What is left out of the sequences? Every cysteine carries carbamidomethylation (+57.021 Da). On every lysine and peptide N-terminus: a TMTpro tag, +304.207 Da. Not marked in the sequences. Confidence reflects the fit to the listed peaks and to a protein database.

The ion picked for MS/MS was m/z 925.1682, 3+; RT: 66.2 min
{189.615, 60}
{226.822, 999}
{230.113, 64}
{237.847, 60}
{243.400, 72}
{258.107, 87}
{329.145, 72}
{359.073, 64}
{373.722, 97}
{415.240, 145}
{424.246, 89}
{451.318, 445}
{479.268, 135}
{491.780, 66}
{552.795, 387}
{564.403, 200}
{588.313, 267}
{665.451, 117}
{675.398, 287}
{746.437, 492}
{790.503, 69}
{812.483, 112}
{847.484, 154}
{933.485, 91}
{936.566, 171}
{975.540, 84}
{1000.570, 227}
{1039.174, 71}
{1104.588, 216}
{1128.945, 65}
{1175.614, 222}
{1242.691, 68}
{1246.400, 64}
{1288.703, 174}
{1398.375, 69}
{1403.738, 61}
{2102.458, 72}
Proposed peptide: AEGLATQEALNQSGVSTM(ox)TLK [almost certain, 99%]
Mods: oxidation on M18 | Chemical formula: C105[13C]14H203N27[15N]4O41S | Precursor error: +0.1 ppm | Explained intensity: 51% | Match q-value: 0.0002 | Source protein: Glucose-6-phosphate isomerase (pgi, Q6MPU9) | Taxon: Bdellovibrio bacteriovorus | Measured neutral mass: 2772.483 Da
Assigned peaks:
230.113  int. TQ
258.107  int. QE
329.145  int. QEA
451.318  y1+
491.780  y6-H2O++
564.403  y2+
665.451  y3+
675.398  b4+
746.437  b5+
812.483  y4+
847.484  b6+
936.566  y6-CH4SO+
975.540  b7+
1000.570  y6+
1104.588  b8+
1175.614  b9+
1288.703  b10+

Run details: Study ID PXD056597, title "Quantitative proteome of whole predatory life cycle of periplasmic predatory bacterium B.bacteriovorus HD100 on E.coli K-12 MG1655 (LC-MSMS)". The biological material was derived from Bdellovibrio bacteriovorus HD100. Recorded for this sample: strain: HD100 and K-12 MG1655; material: cell pellet; genotype: wild type; medium: Ca/HEPES buffer. The sample was digested using trypsin. Recorded on Orbitrap Fusion Lumos.